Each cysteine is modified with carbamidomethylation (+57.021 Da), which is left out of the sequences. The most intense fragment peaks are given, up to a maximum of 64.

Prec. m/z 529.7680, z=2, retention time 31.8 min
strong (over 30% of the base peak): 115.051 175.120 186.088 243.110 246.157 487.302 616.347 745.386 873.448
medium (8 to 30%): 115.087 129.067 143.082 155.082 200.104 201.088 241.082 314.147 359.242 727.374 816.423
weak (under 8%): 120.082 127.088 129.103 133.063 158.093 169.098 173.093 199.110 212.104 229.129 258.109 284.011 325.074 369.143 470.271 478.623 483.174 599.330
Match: (+43.01)-AAGAEEQLAR
Posterior probability: 0.99
Modified residues: carbamylation on the N-terminus; Chemical formula: C42H71N15O17; Mass error: +5.9 ppm; Bonds covered: 9 of 9
Assigned peaks: 115.05 (b1), 129.07 (int. AG), 158.09 (a2), 173.09 (int. AE-CO), 175.12 (y1), 186.09 (b2), 200.10 (int. AGA), 201.09 (int. AE), 229.13 (y2-NH3), 243.11 (b3), 246.16 (y2), 258.11 (int. EQ), 314.15 (b4), 359.24 (y3), 470.27 (y4-NH3), 487.30 (y4), 616.35 (y5), 727.37 (y6-H2O), 745.39 (y6), 816.42 (y7), 873.45 (y8)

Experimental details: organism=Homo sapiens. Proteins were digested with trypsin. Peptides were fragmented with HCD.